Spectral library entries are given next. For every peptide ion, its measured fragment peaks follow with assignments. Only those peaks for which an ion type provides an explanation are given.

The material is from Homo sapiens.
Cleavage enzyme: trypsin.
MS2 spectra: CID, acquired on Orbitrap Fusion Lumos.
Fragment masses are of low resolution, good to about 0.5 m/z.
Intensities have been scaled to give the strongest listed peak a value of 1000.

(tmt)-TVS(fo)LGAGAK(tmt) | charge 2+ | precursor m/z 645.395
331.28 / 283 b1
376.33 / 411 y1
402.29 / 100 a2
412.34 / 63 b2-H2O
430.37 / 282 b2
447.40 / 212 y2
504.36 / 511 y3
545.39 / 284 b3
575.45 / 261 y4
615.40 / 210 y5-NH3
630.43 / 116 a4
632.46 / 590 y5
633.42 / 93 y5 iso1
636.52 / 1000 precursor-H2O++
658.43 / 149 b4
715.50 / 274 b5
745.56 / 191 y6
758.59 / 58 a6
786.57 / 349 b6
842.65 / 103 y7-H2O
860.57 / 526 y7
914.68 / 239 b8
959.68 / 363 y8
Estimated confidence: highly likely, 90%